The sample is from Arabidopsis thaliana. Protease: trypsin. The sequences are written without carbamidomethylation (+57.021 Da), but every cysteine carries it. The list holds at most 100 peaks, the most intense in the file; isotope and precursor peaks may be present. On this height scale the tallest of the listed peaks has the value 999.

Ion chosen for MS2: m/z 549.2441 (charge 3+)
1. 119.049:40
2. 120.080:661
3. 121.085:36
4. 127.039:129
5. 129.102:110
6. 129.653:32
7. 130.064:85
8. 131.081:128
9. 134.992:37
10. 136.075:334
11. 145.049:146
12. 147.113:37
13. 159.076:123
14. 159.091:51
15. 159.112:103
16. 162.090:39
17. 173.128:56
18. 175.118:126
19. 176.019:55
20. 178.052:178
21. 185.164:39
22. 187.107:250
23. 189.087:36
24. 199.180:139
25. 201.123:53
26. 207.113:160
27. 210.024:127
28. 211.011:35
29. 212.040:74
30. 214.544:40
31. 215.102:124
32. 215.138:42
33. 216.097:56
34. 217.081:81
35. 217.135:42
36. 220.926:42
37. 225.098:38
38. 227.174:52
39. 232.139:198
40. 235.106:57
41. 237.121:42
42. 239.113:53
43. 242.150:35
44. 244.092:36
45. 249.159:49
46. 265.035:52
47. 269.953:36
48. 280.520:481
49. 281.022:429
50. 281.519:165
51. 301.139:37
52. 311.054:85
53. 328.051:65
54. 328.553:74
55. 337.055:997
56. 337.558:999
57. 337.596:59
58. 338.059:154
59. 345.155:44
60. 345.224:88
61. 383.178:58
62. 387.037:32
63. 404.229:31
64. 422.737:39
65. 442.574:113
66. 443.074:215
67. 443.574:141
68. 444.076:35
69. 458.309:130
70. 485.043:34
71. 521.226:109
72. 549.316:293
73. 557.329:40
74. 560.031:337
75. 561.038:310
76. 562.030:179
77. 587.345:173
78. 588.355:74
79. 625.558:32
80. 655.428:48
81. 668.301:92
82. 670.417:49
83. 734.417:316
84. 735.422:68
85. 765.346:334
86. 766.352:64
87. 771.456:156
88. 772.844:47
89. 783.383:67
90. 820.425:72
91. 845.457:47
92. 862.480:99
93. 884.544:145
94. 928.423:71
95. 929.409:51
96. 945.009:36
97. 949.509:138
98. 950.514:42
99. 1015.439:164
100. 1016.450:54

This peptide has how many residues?
It contains 13 residues.

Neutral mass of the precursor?
Evaluating 3 × (m/z − 1.00728) gives 1644.710 Da.

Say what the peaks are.
175.118: y(1) +R | 521.226: y(3) +CW | 668.301: y(4) +F | 765.346: y(5) +P | 383.178: y(5)^2 | 928.423: y(6) +Y | 1015.439: y(7) +S | 772.844: y(12)^2 | 159.076: b(2) +TG | 131.081: a(2) | 120.080: imm. F | 136.075: imm. Y | 159.091: imm. W | 121.085: imm. F 13C | 766.352: y(5) 13C | 1016.450: y(7) 13C

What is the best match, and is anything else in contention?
{"TGSFTHSYPFCWR": "secure, 99%"}

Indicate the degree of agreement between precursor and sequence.
Taking 549.2454 as the calculated m/z, the error equals -2.4 ppm.

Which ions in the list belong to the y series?
y1, y3, y4, y5, y6, y7 and y12.

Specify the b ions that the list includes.
b2.

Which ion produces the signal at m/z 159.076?
What appears at m/z 159.076 is b(2), namely the first 2 residues (TG), charge 1+.